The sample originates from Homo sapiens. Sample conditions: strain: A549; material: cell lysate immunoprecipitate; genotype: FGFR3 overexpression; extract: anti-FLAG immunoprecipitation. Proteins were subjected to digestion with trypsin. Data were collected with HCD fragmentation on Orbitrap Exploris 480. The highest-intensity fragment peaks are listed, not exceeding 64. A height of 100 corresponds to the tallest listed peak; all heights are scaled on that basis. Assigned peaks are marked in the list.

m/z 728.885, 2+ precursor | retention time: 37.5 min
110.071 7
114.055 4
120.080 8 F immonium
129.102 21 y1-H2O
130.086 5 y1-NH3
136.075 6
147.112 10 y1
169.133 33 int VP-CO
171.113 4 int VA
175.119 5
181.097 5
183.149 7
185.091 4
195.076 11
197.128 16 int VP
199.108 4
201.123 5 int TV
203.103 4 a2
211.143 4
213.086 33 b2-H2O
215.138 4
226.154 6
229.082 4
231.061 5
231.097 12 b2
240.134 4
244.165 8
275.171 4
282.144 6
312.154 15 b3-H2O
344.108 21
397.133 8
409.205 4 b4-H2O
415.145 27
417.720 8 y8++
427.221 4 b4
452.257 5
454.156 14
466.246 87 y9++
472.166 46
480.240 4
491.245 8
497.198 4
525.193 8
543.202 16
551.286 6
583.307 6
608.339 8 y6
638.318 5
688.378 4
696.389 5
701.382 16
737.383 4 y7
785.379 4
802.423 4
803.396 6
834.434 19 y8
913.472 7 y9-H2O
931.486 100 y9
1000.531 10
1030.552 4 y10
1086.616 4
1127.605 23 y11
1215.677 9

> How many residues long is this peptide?
Its length is 14 residues.

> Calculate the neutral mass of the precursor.
The m/z less the proton mass (1.00728), all multiplied by 2, is 1455.755 Da.

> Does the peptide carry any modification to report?
None.

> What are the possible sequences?
* ETVPVPPEGVASFK 99%
Probably co-isolated: KPLPDHVSIVEPKDEILPTTPISEQK, 4+, precursor 728.40. Ions: b2 226.154, y2 275.171, y4 491.245, b6 688.378, y6 701.382, y7 802.423, y9 1000.531, b11 1215.677